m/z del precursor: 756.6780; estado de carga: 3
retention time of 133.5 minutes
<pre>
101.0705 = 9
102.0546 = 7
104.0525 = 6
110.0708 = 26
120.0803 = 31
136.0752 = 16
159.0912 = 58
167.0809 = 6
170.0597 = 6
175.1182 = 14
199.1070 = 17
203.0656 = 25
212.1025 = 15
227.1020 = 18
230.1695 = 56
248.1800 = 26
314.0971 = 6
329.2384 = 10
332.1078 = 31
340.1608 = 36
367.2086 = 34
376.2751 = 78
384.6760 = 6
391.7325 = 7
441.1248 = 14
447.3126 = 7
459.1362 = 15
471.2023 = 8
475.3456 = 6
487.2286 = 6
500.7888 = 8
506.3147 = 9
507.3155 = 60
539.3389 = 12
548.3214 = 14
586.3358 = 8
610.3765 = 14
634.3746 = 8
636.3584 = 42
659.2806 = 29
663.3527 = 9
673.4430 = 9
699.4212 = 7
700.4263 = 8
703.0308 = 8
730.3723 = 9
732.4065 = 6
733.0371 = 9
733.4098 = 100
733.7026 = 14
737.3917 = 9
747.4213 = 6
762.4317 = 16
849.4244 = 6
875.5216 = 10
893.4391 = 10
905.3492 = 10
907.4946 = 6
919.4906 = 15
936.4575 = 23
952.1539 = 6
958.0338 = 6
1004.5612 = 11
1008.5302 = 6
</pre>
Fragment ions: y1 at 376.28, y2 at 507.32, y3 at 636.36, y4 at 733.41, y4++ at 367.21, y5 at 919.49, b2 at 203.07, b3 at 332.11, b3-H2O at 314.10, int PE-CO at 199.11, int PN at 212.10, int PE at 227.10, int PNQ at 340.16, int PNQM at 471.20, Q immonium at 101.07, E immonium at 102.05, M immonium at 104.05, W immonium at 159.09, intact tag at 230.17
Peptide: SDELPNQMSMTDWPEMK(+229.16) [fairly confident, 90%]
PTMs: a TMT 6/10/11-plex tag on K17
Calculated mass: 2267.0111 Da
Error: +0.5 ppm
Intensity explained: 55%
Observed mass: 2267.012 Da
Stretches of unproven order: S1-D2, L4-D12

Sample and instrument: The biological material was derived from Felis catus. The proteins underwent trypsin digestion. Data acquired on Orbitrap Fusion Lumos.